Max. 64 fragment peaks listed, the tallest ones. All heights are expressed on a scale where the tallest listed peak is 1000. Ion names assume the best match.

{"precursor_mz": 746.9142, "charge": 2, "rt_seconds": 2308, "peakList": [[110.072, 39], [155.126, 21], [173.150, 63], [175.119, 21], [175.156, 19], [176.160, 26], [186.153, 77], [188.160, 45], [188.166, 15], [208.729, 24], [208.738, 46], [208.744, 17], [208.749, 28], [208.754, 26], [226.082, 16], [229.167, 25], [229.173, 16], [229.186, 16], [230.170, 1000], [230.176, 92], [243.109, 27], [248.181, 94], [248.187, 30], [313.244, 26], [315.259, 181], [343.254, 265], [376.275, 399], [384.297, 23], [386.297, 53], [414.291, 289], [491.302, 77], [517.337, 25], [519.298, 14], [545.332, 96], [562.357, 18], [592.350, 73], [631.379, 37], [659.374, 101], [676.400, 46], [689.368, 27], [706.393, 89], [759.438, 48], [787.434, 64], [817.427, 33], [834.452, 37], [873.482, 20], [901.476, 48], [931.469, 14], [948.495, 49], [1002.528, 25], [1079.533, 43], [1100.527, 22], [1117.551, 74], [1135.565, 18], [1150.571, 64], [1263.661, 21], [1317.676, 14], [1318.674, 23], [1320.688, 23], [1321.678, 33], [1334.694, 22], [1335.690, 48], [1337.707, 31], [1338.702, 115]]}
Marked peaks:
376.28,y1 +K(+229.16)
491.30,y2 +D
592.35,y3 +T
706.39,y4 +N
834.45,y5 +Q
948.50,y6 +N
1079.53,y7 +M
1150.57,y8 +A
343.25,b1 +(+229.16)-L
414.29,b2 +A
545.33,b3 +M
659.37,b4 +N
787.43,b5 +Q
901.48,b6 +N
1002.53,b7 +T
1117.55,b8 +D
689.37,y4-NH3
817.43,y5-NH3
931.47,y6-NH3
1100.53,b8-NH3
315.26,a1
386.30,a2
517.34,a3
631.38,a4
759.44,a5
873.48,a6
243.11,internal NQ
230.17,whole tag
ID: (+229.16)-LAMNQNTDK(+229.16)
Match confidence: confident, 99%
Theoretical neutral mass: 1491.8121 Da | Mass error: +1.2 ppm | Explained intensity: 73% | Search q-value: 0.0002 | Neutral mass: 1491.814 Da

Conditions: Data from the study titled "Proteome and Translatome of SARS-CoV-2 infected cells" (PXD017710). Sample origin: Homo sapiens. Sample details: run type: fraction series; material: cells; fraction: 5. The digesting enzyme was trypsin. For these measurements the instrument was Q Exactive HF and fragmentation was done by HCD.